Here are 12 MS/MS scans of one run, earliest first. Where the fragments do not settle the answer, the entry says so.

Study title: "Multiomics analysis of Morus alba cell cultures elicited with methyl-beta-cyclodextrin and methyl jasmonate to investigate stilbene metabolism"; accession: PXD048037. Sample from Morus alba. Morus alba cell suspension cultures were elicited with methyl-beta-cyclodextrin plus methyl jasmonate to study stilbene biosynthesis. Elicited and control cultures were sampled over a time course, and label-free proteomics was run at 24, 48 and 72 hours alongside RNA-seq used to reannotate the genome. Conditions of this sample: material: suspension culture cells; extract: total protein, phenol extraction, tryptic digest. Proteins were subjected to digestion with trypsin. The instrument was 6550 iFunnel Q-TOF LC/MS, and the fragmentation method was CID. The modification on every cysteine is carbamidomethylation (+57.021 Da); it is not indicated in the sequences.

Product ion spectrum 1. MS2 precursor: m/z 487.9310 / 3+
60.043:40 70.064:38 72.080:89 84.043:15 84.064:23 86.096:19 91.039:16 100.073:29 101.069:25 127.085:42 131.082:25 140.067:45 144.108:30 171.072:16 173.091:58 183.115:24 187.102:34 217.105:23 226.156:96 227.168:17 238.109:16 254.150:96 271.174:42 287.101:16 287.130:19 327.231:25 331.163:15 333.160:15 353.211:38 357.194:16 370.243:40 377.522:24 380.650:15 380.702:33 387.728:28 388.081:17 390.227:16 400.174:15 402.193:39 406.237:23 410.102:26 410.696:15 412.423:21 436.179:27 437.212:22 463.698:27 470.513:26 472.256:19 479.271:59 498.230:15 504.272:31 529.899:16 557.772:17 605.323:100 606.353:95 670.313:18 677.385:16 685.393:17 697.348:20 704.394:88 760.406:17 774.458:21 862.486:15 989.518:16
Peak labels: 606.353 (y6+) | 677.385 (y7+ +A) | 774.458 (y8+ +P) | 387.728 (y8++) | 989.518 (y10+ +QS) | 173.091 (b2+ +AT) | 331.163 (b4+ +SA) | 402.193 (b5+ +A) | 670.313 (b8-H2O+) | 60.043 (imm. S) | 70.064 (imm. P) | 84.043 (imm. Q-NH3) | 101.069 (imm. Q)
Matches:
1. ATSAAAQSPAPPAPPK - 55%

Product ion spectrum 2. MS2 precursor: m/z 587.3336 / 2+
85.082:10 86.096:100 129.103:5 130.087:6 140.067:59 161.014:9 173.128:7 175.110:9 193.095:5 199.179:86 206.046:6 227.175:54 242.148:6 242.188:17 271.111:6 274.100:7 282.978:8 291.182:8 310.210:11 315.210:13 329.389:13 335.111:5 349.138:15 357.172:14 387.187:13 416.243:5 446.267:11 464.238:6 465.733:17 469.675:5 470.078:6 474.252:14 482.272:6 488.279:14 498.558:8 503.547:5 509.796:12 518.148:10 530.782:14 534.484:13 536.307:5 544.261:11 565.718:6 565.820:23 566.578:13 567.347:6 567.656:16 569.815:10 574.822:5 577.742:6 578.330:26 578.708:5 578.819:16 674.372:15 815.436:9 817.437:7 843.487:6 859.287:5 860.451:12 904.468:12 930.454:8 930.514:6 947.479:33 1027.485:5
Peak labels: 446.267 (y3+ +QK[Carbamyl]K) | 674.372 (y5+ +LD) | 860.451 (y7+ +GE) | 947.479 (y8+ +S) | 474.252 (y8++) | 530.782 (y9++ +I) | 227.175 (b2+ +LI) | 129.103 (y1-H2O+) | 130.087 (y1-NH3+) | 930.454 (y8-NH3+) | 465.733 (y8-NH3++) | 199.179 (a2+) | 578.330 (precursor-H2O++) | 578.819 (precursor-NH3++) | 274.100 (int. SGE) | 387.187 (int. ISGE) | 86.096 (imm. L/I)
Matches:
1. LISGELDQK[Carbamyl]K - 85%
PTMs: carbamylation on K9 | Molecular formula: C50H88N14O18 | Error: +10.7 ppm | Protein: Calreticulin (L484_004111, W9RAX3) | Location: 118-127

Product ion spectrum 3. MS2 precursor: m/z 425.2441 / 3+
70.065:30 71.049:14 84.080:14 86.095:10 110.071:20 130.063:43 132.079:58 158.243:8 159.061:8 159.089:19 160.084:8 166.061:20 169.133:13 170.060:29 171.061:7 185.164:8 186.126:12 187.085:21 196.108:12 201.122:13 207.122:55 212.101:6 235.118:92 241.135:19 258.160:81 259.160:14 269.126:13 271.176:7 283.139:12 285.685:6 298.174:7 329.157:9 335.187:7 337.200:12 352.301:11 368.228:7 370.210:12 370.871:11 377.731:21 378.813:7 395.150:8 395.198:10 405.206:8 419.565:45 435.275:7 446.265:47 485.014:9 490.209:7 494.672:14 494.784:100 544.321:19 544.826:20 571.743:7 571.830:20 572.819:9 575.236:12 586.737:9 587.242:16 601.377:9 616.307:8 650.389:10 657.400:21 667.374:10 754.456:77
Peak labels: 657.400 (y7+) | 754.456 (y8+ +P) | 377.731 (y8++) | 446.265 (y9++ +H) | 494.784 (y10++ +P) | 544.321 (y11++ +V) | 271.176 (y2-NH3+) | 258.160 (a2+) | 419.565 (precursor-NH3+++) | 212.101 (int. PGG) | 283.139 (int. PGGA) | 70.065 (imm. P) | 86.095 (imm. L/I) | 110.071 (imm. H) | 159.089 (imm. W) | 544.826 (y11++ isotope)
Matches:
1. WVPHPGGAAILR - 90%
PTMs: none | Molecular formula: C60H92N18O13 | Error: +1.1 ppm | Peptide ends: one end was not made by the enzyme

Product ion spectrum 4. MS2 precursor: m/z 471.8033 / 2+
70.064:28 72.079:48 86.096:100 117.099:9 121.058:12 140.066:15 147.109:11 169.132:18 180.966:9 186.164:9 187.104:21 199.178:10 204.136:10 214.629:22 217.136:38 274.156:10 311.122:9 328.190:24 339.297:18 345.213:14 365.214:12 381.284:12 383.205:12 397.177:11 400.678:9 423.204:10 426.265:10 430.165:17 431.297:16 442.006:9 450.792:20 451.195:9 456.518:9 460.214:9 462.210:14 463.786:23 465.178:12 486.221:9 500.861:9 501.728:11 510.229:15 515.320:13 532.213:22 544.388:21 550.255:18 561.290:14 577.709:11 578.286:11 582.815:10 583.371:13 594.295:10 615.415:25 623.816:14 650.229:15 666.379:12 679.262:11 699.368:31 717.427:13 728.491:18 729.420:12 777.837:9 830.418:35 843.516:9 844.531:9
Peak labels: 431.297 (y3+ +K[Carbamyl]LK) | 544.388 (y4+ +L) | 615.415 (y5+ +A) | 728.491 (y6+ +I) | 843.516 (y7+ +D) | 328.190 (b3+ +VDI) | 666.379 (b6-NH3+) | 187.104 (a2+) | 72.079 (imm. V) | 86.096 (imm. L/I)
Matches:
1. VDIALK[Carbamyl]LK - 50%
2. VDIALKLK[Carbamyl] - 20%
The peaks do not settle the modification site.

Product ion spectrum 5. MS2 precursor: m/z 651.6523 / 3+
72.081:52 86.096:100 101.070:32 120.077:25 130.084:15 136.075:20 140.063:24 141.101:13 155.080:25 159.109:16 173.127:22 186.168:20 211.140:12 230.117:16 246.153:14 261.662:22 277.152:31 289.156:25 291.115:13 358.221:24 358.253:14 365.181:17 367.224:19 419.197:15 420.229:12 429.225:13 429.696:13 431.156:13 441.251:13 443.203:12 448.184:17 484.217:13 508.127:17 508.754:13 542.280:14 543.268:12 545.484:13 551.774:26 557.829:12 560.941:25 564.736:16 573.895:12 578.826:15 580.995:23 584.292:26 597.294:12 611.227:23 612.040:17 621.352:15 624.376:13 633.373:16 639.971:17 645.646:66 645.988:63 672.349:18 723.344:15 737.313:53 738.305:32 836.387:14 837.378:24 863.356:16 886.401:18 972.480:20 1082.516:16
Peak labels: none
Matches: not identified

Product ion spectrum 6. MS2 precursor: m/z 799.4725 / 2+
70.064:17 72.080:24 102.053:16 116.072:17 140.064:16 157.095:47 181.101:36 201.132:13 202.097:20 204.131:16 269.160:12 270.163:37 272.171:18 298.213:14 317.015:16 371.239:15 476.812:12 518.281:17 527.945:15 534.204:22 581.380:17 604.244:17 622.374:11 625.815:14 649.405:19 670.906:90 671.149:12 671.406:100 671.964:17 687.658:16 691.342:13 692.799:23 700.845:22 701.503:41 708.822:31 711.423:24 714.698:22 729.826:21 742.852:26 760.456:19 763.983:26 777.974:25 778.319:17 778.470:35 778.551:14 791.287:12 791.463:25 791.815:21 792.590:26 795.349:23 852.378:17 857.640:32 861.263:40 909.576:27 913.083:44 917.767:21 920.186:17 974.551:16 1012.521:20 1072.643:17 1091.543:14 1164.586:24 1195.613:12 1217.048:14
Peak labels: 272.171 (y2+ +PR) | 371.239 (y3+ +V) | 581.380 (y5+ +PL) | 909.576 (y8+ +SLK) | 1072.643 (y9+ +Y) | 622.374 (y10++ +K[Carbamyl]) | 670.906 (y11++ +P) | 157.095 (b2+ +GV) | 70.064 (imm. P) | 72.080 (imm. V) | 671.406 (y11++ isotope)
Matches:
1. GVTPK[Carbamyl]YSLKPLVPR - 90%
PTMs: carbamylation on K5 | Molecular formula: C74H124N20O19 | Error: -2.9 ppm | Protein: Phosphoglycerate kinase (L484_003013, W9QWX1) | Location: 70-83

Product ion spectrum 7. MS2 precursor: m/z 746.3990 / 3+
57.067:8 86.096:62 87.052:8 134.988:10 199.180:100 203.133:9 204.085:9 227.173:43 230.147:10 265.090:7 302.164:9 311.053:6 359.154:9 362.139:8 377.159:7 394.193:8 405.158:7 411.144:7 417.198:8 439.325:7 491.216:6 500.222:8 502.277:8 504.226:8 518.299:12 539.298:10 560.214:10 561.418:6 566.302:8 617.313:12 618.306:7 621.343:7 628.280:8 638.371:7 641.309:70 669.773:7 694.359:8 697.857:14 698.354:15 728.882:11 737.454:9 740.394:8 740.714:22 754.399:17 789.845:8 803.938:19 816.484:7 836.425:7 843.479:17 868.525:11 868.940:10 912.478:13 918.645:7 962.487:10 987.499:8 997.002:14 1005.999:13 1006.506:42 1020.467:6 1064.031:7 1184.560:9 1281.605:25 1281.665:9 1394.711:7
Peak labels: 539.298 (y5+) | 638.371 (y6+ +V) | 1184.560 (y11+) | 1281.605 (y12+ +P) | 641.309 (y12++) | 1394.711 (y13+ +L) | 697.857 (y13++) | 754.399 (y14++ +I) | 803.938 (y15++ +V) | 962.487 (y18++ +TSE) | 1005.999 (y19++ +S) | 227.173 (b2+ +LI) | 502.277 (b5+ +STS) | 843.479 (b8+ +EVI) | 621.343 (y6-NH3+) | 836.425 (y8-NH3+) | 997.002 (y19-H2O++) | 199.180 (a2+) | 740.394 (precursor-H2O+++) | 740.714 (precursor-NH3+++) | 405.158 (int. STSE) | 417.198 (int. TSEV) | 86.096 (imm. L/I) | 698.354 (y13++ isotope)
Matches:
1. LISTSEVILPN[Deamidated]SENTVGGHLR - 60%
2. LISTSEVILPNSEN[Deamidated]TVGGHLR - 30%
The peaks do not settle the modification site.
Protein: Stilbene synthase 4 (STS4, A0A1B2LQU7) | Location: 247-267

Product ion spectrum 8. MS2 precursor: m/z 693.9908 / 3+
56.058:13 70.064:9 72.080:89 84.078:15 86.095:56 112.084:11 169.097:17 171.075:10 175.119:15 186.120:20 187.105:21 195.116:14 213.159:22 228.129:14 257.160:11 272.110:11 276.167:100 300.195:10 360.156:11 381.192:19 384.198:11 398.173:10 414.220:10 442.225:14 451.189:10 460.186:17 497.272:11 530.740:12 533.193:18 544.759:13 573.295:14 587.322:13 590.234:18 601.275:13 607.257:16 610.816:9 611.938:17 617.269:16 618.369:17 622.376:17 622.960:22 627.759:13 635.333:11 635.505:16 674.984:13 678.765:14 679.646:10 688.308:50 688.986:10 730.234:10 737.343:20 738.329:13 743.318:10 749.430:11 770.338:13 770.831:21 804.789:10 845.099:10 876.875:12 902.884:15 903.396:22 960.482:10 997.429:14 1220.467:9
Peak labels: 175.119 (y1+ +R) | 276.167 (y2+ +T) | 607.257 (y5+ +TDD) | 770.338 (y13++) | 876.875 (y15++ +NV) | 442.225 (b4+) | 590.234 (y5-NH3+) | 187.105 (a2+) | 300.195 (a3+) | 688.308 (precursor-NH3+++) | 70.064 (imm. P) | 72.080 (imm. V) | 86.095 (imm. L/I)
Matches:
1. VDLNVPLDDNLNITDDTR and a calcium ion in place of two protons (+37.947 Da), position not fixed by the fragments - 40%

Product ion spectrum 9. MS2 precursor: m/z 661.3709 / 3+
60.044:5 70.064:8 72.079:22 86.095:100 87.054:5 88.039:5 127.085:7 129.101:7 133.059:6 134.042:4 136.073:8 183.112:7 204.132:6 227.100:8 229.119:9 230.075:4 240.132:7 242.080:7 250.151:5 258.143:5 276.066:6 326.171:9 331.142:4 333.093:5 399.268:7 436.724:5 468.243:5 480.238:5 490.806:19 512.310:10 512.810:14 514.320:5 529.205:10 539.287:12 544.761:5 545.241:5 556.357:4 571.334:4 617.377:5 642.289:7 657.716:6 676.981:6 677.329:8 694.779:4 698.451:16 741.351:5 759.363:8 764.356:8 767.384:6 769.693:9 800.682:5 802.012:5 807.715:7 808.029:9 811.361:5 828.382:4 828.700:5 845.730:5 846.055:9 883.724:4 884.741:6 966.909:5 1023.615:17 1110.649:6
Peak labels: 204.132 (y2+ +GK) | 698.451 (y6+) | 399.268 (y7++ +V) | 1023.615 (y9+ +PE) | 512.310 (y9++) | 1110.649 (y10+ +S) | 276.066 (b2+ +DC) | 333.093 (b3+ +G) | 759.363 (b7+) | 129.101 (y1-H2O+) | 529.205 (b5-H2O+) | 642.289 (b6-H2O+) | 741.351 (b7-H2O+) | 88.039 (a1+) | 227.100 (int. PE) | 229.119 (int. EV) | 326.171 (int. PEV) | 331.142 (int. CGL) | 60.044 (imm. S) | 70.064 (imm. P) | 72.079 (imm. V) | 86.095 (imm. L/I)
Matches:
1. DCGLTIVLSPEVPK[Carbamyl]LIGK - 35%

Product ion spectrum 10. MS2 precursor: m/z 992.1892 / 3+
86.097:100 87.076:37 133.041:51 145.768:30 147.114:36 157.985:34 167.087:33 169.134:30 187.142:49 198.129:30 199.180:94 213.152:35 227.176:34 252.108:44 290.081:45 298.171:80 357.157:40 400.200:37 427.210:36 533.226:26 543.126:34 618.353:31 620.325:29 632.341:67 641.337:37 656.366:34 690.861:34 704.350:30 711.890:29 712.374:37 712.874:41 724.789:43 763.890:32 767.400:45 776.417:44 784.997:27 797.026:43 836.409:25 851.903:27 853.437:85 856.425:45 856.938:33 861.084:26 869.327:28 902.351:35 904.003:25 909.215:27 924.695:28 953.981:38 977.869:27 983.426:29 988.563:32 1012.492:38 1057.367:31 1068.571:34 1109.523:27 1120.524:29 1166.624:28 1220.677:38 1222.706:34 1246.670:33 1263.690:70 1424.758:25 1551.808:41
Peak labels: 853.437 (y7+) | 1166.624 (y10+ +VTI) | 1263.690 (y11+ +P) | 632.341 (y11++) | 712.374 (y12++ +C) | 227.176 (b2+ +LI) | 711.890 (b14++) | 1551.808 (b15+ +E) | 776.417 (b15++) | 856.425 (b16++ +C) | 836.409 (y7-NH3+) | 1246.670 (y11-NH3+) | 767.400 (b15-H2O++) | 199.180 (a2+) | 357.157 (int. CPV) | 86.097 (imm. L/I) | 712.874 (y12++ isotope)
Matches:
1. LIMGSVSNHVISLAECPVTIVKDSSFK[Carbamyl] - 40%

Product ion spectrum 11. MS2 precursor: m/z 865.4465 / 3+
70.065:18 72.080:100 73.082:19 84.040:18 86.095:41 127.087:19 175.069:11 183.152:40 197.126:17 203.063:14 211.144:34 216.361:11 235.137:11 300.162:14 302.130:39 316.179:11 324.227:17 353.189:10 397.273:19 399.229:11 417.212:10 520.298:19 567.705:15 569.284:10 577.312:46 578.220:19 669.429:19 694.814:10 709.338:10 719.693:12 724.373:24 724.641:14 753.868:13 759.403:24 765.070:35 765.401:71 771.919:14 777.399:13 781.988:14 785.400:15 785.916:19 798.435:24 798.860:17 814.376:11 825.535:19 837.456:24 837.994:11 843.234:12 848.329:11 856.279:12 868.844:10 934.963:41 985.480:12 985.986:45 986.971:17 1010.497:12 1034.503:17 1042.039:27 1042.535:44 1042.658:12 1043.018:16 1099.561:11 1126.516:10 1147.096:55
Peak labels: 577.312 (y5+) | 724.373 (y6+ +F) | 837.456 (y7+ +L) | 934.963 (y17++) | 985.480 (y18++ +T) | 1042.039 (y19++ +I) | 1147.096 (y21++ +PI) | 203.063 (b2+ +SD) | 302.130 (b3+ +V) | 175.069 (a2+) | 324.227 (int. PII) | 70.065 (imm. P) | 72.080 (imm. V) | 86.095 (imm. L/I) | 1042.535 (y19++ isotope)
Matches:
1. SDVPIITPNELAEADGLLFGFPTR plus a sodium ion in place of a proton (+21.982 Da), site not determined - 40%

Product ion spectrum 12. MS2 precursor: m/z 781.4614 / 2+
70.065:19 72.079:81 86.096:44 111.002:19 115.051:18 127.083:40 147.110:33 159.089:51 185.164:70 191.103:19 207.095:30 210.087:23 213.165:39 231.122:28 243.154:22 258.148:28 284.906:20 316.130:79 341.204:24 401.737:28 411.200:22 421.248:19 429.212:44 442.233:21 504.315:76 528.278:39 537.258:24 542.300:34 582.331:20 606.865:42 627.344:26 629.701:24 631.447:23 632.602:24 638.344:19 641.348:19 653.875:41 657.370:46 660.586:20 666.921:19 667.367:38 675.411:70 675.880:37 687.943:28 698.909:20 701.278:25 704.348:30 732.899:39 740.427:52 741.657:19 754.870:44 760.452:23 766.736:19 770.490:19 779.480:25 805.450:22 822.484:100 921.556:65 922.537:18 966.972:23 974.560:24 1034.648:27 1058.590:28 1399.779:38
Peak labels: 147.110 (y1+ +K) | 504.315 (y4+ +PLF) | 675.411 (y5+ +K[Carbamyl]) | 822.484 (y6+ +F) | 921.556 (y7+ +V) | 1034.648 (y8+ +L) | 582.331 (y9++ +E) | 528.278 (b4+) | 740.427 (b6+ +LV) | 1058.590 (b8+ +FK[Carbamyl]) | 805.450 (y6-NH3+) | 185.164 (a2+) | 411.200 (int. WEL-H2O) | 429.212 (int. WEL) | 70.065 (imm. P) | 72.079 (imm. V) | 86.096 (imm. L/I) | 159.089 (imm. W)
Matches:
1. LVWELVFK[Carbamyl]PLFK - 90%
PTMs: carbamylation on K8 | Molecular formula: C80H120N16O16 | Error: +0.9 ppm | Protein: glutathione transferase (L484_009076, W9QLQ7) | Location: 159-170